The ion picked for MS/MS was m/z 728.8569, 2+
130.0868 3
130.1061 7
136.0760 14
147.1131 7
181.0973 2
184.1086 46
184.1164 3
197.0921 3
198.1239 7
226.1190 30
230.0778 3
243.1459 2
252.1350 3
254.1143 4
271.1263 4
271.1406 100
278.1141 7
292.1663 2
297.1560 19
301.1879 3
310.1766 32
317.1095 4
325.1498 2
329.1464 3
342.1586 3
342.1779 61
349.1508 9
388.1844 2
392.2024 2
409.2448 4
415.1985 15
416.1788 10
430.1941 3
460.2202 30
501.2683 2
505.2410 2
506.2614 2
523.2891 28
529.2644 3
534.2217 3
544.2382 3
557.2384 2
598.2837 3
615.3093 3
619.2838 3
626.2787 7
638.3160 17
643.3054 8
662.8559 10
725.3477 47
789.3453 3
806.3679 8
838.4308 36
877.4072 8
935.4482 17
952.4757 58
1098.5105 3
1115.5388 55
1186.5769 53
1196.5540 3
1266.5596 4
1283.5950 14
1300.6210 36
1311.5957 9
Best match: [Carbamidomethyl]-VNAYNLSDNVYK
Confidence in the match: 80%
Also possible: something unlisted (20%)
Peak identities:
130.0868 → y1-NH3
136.0760 → imm. Y
147.1131 → y1
230.0778 → DN internal
243.1459 → a2
254.1143 → b2-NH3
271.1406 → b2
278.1141 → YN internal
292.1663 → y2-H2O
310.1766 → y2
317.1095 → SDN internal
325.1498 → b3-NH3
329.1464 → DNV internal
342.1779 → b3
349.1508 → NAY internal
409.2448 → y3
416.1788 → SDNV internal
430.1941 → NLSD internal
505.2410 → b4
506.2614 → y4-NH3
523.2891 → y4
619.2838 → b5
638.3160 → y5
725.3477 → y6
838.4308 → y7
935.4482 → y8-NH3
952.4757 → y8
1098.5105 → y9-NH3
1115.5388 → y9
1186.5769 → y10
1283.5950 → y11-NH3
1300.6210 → y11

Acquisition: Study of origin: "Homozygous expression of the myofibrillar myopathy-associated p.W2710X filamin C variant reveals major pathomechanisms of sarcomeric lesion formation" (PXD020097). The origin of the sample is Mus musculus. Digest: trypsin. MS used: Q Exactive.